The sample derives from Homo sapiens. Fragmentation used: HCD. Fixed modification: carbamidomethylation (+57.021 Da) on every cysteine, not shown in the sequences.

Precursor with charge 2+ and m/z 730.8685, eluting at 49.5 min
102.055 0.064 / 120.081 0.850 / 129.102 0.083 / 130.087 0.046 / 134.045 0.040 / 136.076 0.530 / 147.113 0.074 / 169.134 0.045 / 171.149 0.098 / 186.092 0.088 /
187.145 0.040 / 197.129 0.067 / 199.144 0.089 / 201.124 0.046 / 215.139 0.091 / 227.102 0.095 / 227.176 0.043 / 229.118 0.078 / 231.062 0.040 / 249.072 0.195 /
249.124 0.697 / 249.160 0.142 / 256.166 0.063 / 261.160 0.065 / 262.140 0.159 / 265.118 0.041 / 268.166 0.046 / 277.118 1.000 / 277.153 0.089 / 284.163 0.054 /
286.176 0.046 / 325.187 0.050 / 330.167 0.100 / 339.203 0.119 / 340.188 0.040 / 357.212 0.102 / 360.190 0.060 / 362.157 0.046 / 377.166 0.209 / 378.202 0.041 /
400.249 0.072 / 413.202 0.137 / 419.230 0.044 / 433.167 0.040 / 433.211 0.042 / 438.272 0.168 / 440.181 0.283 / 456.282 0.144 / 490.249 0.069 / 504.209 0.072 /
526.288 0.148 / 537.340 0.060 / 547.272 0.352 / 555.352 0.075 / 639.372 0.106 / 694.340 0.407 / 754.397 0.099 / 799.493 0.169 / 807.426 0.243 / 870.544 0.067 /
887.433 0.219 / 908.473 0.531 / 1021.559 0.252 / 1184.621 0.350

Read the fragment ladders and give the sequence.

The neutral mass is 1459.722 Da for the 2+ precursor at m/z 730.8685.

y ladder, read from the C-terminal end, beginning with water plus a proton (19.018):
y1 147.113: +128.095 = K
y2 262.140: +115.027 = D
y3 377.166: +115.026 = D
y4 490.249: +113.083 = L/I
y5 547.272: +57.023 = G
y6 694.340: +147.068 = F
y7 807.426: +113.086 = L/I
y8 908.473: +101.047 = T
y9 1021.559: +113.086 = L/I
y10 1184.621: +163.062 = Y
Gap between the last y ion and the whole peptide (MH+): 276.11 = possibly E + F (order not shown)

b series, reading in from the N-terminus, initial value a proton (1.007):
b2 277.118: +276.111 = possibly E + F (order not shown)
b3 440.181: +163.063 = Y

Combined: (276.111 Da)YLTLFGLDDK. These steps give only the mass of each gap. L = Leu or Ile.

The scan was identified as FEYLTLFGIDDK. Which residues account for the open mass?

The gap of 276.111 is FE, calculated 276.111.
Whole peptide: calculated 1459.723 Da, measured 1459.722.

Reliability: very high, 99%
Assignments:
277.118 b2
120.081 imm. F
249.124 a2
908.473 y8
136.076 imm. Y
694.340 y6
547.272 y5
1184.621 y10
440.181 b3
1021.559 y9
807.426 y7
377.166 y3
262.140 y2
249.160 internal YL-CO
215.139 internal LT
277.153 internal YL
129.102 y1-H2O
229.118 internal ID
147.113 y1
490.249 y4
197.129 internal LT-H2O
261.160 internal LF
102.055 imm. E
360.190 internal YLT-H2O
201.124 internal ID-CO
130.087 y1-NH3
419.230 internal TLFG
433.211 internal FGID
378.202 internal YLT
231.062 internal DD
187.145 internal LT-CO